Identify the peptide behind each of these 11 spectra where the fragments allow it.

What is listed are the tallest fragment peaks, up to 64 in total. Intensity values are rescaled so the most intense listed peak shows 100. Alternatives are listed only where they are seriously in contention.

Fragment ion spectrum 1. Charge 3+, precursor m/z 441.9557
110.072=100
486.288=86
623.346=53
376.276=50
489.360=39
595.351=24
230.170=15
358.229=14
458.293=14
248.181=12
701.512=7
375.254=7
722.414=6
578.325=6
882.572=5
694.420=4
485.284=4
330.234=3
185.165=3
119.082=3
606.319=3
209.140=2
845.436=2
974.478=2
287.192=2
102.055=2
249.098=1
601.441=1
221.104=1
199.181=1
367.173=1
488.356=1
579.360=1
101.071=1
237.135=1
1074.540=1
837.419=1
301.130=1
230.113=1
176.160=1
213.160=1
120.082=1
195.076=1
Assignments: y1 +K[TMT6plex] 376.276, y2 +I 489.360, y4 +VI 701.512, b1 +[TMT6plex]-G 287.192, b2 +A 358.229, b3 +Q 486.288, b4 +H 623.346, b5 +V 722.414, b4-NH3 606.319, a2 330.234, a3 458.293, a4 595.351, a5 694.420, int. VI-CO 185.165, int. HV-CO 209.140, int. VI 213.160, int. HV 237.135, Imm-Q 101.071, Imm-H 110.072, whole tag 230.170
Hits:
1. [TMT6plex]-GAQHVIIK[TMT6plex], almost certain

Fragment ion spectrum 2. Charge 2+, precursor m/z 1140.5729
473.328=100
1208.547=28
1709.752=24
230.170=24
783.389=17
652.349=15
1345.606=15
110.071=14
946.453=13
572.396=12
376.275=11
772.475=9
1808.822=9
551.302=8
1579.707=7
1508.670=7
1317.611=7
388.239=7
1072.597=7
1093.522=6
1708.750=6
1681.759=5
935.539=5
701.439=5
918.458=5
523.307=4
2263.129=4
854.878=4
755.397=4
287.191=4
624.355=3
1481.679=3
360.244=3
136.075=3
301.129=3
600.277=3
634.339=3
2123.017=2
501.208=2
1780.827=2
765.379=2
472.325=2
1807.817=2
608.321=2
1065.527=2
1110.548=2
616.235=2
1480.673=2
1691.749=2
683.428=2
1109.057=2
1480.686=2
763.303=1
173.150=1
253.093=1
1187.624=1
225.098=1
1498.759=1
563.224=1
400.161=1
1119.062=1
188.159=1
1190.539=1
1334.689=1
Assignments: y1 +K[TMT6plex] 376.275, y2 +P 473.328, y3 +V 572.396, y4 +E 701.439, y5 +A 772.475, y6 +Y 935.539, y7 +H 1072.597, y8 +D 1187.624, y9 +F 1334.689, b1 +[TMT6plex]-G 287.191, b2 +T 388.239, b3 +Y 551.302, b4 +T 652.349, b5 +M 783.389, b6 +Y 946.453, b7 +F 1093.522, b8 +D 1208.547, b9 +H 1345.606, b10 +Y 1508.670, b11 +A 1579.707, b12 +E 1708.750, b12²⁺ 854.878, b13 +V 1807.817, y4-H2O 683.428, b4-H2O 634.339, b5-H2O 765.379, b8-H2O 1190.539, a2 360.244, a3 523.307, a4 624.355, a5 755.397, a6 918.458, a7 1065.527, a9 1317.611, a10 1480.673, int. DH-CO 225.098, int. DH 253.093, int. HY 301.129, int. FDH 400.161, int. HYAE 501.208, int. YFDH 563.224, Imm-H 110.071, Imm-Y 136.075, whole tag 230.170
Hits:
1. [TMT6plex]-GTYTMYFDHYAEVPK[TMT6plex], almost certain

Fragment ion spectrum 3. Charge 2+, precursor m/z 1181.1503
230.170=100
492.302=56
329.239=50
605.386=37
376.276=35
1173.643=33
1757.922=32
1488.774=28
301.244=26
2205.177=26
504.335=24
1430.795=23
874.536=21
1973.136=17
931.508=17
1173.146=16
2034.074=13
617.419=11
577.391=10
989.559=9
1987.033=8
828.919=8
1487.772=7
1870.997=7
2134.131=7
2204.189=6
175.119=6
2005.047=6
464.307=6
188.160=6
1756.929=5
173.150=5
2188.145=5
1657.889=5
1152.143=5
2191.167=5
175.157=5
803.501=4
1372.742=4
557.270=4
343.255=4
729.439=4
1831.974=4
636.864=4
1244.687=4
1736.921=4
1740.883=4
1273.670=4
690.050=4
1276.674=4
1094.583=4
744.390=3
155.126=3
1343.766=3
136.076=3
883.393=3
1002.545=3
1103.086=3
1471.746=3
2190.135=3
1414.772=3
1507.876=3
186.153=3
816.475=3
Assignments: y1 +K[TMT6plex] 376.276, y2 +Q 504.335, y3 +L 617.419, y4 +W 803.501, y5 +A 874.536, y6 +D 989.559, y10 1430.795, y13 +PND 1756.929, b1 +[TMT6plex]-V 329.239, b2 +Y 492.302, b3 +L 605.386, b5 +PN 816.475, b6 +D 931.508, b7 +A 1002.545, b10 +VRD 1372.742, b11 +D 1487.772, b11²⁺ 744.390, a1 301.244, a2 464.307, a3 577.391, Imm-Y 136.076, whole tag 230.170
Hits:
1. [TMT6plex]-VYLPNDAVRDDAWLQK[TMT6plex], almost certain

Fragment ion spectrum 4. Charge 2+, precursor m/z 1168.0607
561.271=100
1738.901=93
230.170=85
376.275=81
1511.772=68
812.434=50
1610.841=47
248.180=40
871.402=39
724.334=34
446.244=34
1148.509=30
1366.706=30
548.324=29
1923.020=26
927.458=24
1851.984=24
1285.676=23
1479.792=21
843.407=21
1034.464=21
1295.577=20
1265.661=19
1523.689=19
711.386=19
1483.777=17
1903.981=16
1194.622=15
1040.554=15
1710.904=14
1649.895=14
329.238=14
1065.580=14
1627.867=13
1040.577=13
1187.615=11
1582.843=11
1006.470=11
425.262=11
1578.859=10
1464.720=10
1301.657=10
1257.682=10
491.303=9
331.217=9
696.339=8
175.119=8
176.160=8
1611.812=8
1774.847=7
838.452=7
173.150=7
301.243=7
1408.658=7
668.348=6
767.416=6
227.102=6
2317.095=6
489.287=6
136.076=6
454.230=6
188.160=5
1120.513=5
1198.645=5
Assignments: y1 +K[TMT6plex] 376.275, y2 +D 491.303, y3 +G 548.324, y4 +Y 711.386, y5 +T 812.434, y6 +D 927.458, y7 +I 1040.554, y8 +F 1187.615, y9 +N 1301.657, y10 +Y 1464.720, y12 +YF 1774.847, b1 +[TMT6plex]-T 331.217, b2 +D 446.244, b3 +D 561.271, b4 +Y 724.334, b5 +F 871.402, b6 +Y 1034.464, b7 +N 1148.509, b8 +F 1295.577, b9 +I 1408.658, b10 +D 1523.689, a4 696.339, a5 843.407, a6 1006.470, a7 1120.513, Imm-Y 136.076, whole tag 230.170
Hits:
1. [TMT6plex]-TDDYFYNFIDTYGDK[TMT6plex], almost certain

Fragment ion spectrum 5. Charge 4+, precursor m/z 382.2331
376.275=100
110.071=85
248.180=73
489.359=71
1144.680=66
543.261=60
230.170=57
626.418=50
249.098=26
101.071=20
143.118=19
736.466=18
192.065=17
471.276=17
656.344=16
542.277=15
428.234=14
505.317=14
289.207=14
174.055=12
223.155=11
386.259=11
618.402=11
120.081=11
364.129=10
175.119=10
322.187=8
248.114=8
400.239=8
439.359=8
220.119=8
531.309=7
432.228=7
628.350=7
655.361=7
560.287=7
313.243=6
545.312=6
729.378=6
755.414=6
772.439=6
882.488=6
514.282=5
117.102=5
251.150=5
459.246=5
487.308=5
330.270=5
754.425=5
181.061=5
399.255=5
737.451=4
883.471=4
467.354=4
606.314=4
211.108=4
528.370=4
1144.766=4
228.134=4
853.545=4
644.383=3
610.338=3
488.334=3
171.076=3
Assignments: y1 +K[TMT6plex] 376.275, y2 +I 489.359, y3 +H 626.418, y5 +VQ 853.545, b3 +[TMT6plex]-QSD 560.287, b5 +LV 772.439, y4-H2O 736.466, y4-NH3 737.451, b2-NH3 428.234, b3-H2O 542.277, b3-NH3 543.261, b4-H2O 655.361, b4-NH3 656.344, b5-H2O 754.425, b5-NH3 755.414, b6-H2O 882.488, b6-NH3 883.471, int. HI-CO 223.155, int. VQ 228.134, int. HI 251.150, Imm-Q 101.071, Imm-H 110.071, whole tag 230.170
Hits:
1. [TMT6plex]-QSDLVQHIK[TMT6plex], almost certain

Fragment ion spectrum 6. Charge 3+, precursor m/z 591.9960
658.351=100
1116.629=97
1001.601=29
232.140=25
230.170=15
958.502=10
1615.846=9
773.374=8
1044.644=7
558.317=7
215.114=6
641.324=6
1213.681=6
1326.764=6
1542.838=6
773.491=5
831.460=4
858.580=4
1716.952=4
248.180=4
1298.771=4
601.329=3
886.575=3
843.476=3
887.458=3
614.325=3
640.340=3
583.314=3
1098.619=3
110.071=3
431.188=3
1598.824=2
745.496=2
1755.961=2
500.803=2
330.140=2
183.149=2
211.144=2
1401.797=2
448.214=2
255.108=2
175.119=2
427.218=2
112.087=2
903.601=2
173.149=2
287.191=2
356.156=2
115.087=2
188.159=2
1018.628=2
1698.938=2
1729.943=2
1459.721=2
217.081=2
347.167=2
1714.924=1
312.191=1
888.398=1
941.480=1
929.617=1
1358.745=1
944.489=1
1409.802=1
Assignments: y2 +RG 232.140, y3 +D 347.167, y4 +T 448.214, y6 +PL 658.351, y7 +D 773.374, y8 +D 888.398, y10 +K[TMT6plex]I 1358.745, b1 +[TMT6plex]-G 287.191, b3 +EK[TMT6plex] 773.491, b4 +I 886.575, b5 +D 1001.601, b6 +D 1116.629, b7 +P 1213.681, b8 +L 1326.764, b10 +TD 1542.838, b11 +R 1698.938, y2-NH3 215.114, y3-NH3 330.140, y4-NH3 431.188, y6-H2O 640.340, y6-NH3 641.324, b6-H2O 1098.619, b9-H2O 1409.802, a3 745.496, a4 858.580, a8 1298.771, int. PL-CO 183.149, int. PL 211.144, int. TD 217.081, int. PLT 312.191, int. DPLT 427.218, Imm-R-NH3 112.087, whole tag 230.170
Hits:
1. [TMT6plex]-GEK[TMT6plex]IDDPLTDRG, almost certain

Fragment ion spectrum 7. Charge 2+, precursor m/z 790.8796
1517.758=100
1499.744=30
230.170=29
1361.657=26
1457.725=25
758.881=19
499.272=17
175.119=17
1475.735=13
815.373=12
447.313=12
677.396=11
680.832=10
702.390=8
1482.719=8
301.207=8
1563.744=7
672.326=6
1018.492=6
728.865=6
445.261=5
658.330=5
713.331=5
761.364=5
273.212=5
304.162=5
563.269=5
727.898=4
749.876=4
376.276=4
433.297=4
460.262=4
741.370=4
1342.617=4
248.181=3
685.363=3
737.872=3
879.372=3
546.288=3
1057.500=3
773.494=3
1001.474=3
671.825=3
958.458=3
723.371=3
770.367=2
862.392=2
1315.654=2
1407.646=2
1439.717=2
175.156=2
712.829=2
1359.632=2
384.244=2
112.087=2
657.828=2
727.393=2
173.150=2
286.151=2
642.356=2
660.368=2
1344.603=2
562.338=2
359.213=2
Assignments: y1 +R 175.119, y2 +E 304.162, y3 +R 460.262, y5 +IE 702.390, y8 +SND 1018.492, b1 +[TMT6plex]-A 301.207, b3 +M[Oxidation]D 563.269, b6 +SND 879.372, y2-H2O 286.151, y5-NH3 685.363, y8-NH3 1001.474, b2-CH4SO 384.244, b3-CH4SO 499.272, b6-CH4SO 815.373, b8-CH4SO 1057.500, a1 273.212, parent-CH4SO²⁺ 758.881, Imm-R-NH3 112.087, whole tag 230.170
Hits:
1. [TMT6plex]-AM[Oxidation]DSNDIERER, more likely than not
2. [TMT6plex]-AM[Oxidation]DSNDLERER, less likely
I/L variants: identical fragment masses.

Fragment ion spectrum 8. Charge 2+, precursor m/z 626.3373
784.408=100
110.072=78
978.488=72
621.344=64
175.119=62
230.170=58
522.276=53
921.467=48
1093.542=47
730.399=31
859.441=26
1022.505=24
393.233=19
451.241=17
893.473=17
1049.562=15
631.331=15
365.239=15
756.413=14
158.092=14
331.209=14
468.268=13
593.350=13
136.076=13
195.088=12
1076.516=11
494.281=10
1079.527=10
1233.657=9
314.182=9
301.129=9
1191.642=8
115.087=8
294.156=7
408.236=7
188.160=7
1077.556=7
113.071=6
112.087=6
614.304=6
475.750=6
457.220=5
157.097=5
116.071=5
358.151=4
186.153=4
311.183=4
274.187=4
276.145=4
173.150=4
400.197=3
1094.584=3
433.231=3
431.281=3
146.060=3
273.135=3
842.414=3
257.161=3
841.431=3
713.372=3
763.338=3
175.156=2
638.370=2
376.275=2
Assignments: y1 +R 175.119, y2 +V 274.187, y3 +G 331.209, y4 +H 468.268, y5 +Y 631.331, y6 +V 730.399, y7 +E 859.441, b1 +[TMT6plex]-Y 393.233, b2 +E 522.276, b3 +V 621.344, b4 +Y 784.408, b5 +H 921.467, b6 +G 978.488, b7 +V 1077.556, y1-NH3 158.092, y2-NH3 257.161, y3-NH3 314.182, y4-NH3 451.241, y5-NH3 614.304, y6-NH3 713.372, y7-H2O 841.431, y7-NH3 842.414, a1 365.239, a2 494.281, a3 593.350, a4 756.413, a5 893.473, a7 1049.562, int. GV 157.097, int. HG 195.088, int. YH-CO 273.135, int. HGV 294.156, int. YH 301.129, int. YHG 358.151, int. VYH 400.197, int. VYHG 457.220, Imm-H 110.072, Imm-R-NH3 112.087, Imm-Y 136.076, whole tag 230.170
Hits:
1. [TMT6plex]-YEVYHGVR, almost certain

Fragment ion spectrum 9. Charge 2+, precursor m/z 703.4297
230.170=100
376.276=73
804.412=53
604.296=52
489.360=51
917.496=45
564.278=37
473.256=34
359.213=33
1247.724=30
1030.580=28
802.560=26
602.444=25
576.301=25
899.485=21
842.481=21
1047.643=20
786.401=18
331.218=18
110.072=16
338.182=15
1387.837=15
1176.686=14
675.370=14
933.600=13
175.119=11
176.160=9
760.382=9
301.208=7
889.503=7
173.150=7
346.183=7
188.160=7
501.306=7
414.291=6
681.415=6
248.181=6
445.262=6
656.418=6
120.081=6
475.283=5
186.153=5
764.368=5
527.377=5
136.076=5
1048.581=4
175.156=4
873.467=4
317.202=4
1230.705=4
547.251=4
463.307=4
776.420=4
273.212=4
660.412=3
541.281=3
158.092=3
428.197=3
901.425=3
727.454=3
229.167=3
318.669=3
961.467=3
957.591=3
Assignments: y1 +K[TMT6plex] 376.276, y2 +I 489.360, y3 +I 602.444, y5 +VT 802.560, y6 +M 933.600, y7 +N 1047.643, b1 +[TMT6plex]-E 359.213, b2 +N 473.256, b3 +M 604.296, b5 +VT 804.412, b6 +I 917.496, b7 +I 1030.580, b5-H2O 786.401, b6-H2O 899.485, a1 331.218, a2 445.262, a3 576.301, a5 776.420, a6 889.503, whole tag 230.170
Hits:
1. [TMT6plex]-ENMVTIIK[TMT6plex], almost certain

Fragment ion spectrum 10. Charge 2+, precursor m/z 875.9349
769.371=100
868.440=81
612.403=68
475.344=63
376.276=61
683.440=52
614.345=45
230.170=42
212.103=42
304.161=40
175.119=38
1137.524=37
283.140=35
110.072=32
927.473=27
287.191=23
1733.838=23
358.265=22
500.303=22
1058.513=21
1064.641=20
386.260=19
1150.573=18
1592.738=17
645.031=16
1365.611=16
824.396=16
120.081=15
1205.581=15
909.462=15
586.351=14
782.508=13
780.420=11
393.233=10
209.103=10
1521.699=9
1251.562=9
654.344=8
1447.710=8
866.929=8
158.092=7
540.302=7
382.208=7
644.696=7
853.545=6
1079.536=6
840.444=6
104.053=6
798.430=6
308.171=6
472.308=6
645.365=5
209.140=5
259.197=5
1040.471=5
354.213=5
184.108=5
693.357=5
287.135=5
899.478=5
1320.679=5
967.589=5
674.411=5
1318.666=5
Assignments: y1 +R 175.119, y2 +E 304.161, y5 +FLE 693.357, y6 +M 824.396, y8 +SE 1040.471, y9 +P 1137.524, y10 +N 1251.562, y11 +N 1365.611, b1 +[TMT6plex]-G 287.191, b2 +V 386.260, b3 +N 500.303, b4 +N 614.345, b6 +PS 798.430, b7 +E 927.473, b8 +M 1058.513, b9 +F 1205.581, b10 +L 1318.666, b11 +E 1447.710, y1-NH3 158.092, y2-NH3 287.135, b6-H2O 780.420, b7-H2O 909.462, a1 259.197, a2 358.265, a3 472.308, a4 586.351, a7 899.478, parent-H2O²⁺ 866.929, Imm-M 104.053, Imm-F 120.081, whole tag 230.170
Hits:
1. [TMT6plex]-GVNNPSEMFLEER, almost certain

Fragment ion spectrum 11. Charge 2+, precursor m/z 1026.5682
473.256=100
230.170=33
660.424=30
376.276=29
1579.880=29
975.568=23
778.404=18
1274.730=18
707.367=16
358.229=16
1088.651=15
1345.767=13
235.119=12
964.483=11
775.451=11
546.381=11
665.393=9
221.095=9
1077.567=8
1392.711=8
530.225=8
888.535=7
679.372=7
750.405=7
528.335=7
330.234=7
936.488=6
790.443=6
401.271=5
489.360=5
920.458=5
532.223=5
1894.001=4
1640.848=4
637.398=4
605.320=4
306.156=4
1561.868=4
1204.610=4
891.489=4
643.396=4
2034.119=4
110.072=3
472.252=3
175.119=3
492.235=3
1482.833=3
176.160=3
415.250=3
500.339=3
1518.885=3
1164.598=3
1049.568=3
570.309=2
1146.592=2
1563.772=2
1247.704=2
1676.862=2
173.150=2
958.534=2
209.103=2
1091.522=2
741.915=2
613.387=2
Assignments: y1 +K[TMT6plex] 376.276, y2 +I 489.360, y3 +G 546.381, y4 +N 660.424, y5 +D 775.451, y6 +L 888.535, y7 +S 975.568, y8 +L 1088.651, y9 +W 1274.730, y10 +A 1345.767, y11 +H 1482.833, y11²⁺ 741.915, y12 +P 1579.880, y12²⁺ 790.443, b1 +[TMT6plex]-Q 358.229, b2 +D 473.256, b3 +P 570.309, b4 +H 707.367, b5 +A 778.404, b6 +W 964.483, b7 +L 1077.567, b8 +S 1164.598, b10 +LD 1392.711, b12 +NG 1563.772, b13 +I 1676.862, y4-NH3 643.396, y7-NH3 958.534, y12-H2O 1561.868, b8-H2O 1146.592, a1 330.234, a4 679.372, a5 750.405, a6 936.488, a7 1049.568, int. HA 209.103, int. PH 235.119, int. PHA 306.156, int. PHAW 492.235, int. PHAWL 605.320, Imm-H 110.072, whole tag 230.170
Hits:
1. [TMT6plex]-QDPHAWLSLDNGIK[TMT6plex], almost certain

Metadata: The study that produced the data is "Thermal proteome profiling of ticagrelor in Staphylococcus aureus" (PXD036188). Species of origin: Staphylococcus aureus. Digestion of the proteins employed trypsin. MS used: Q Exactive.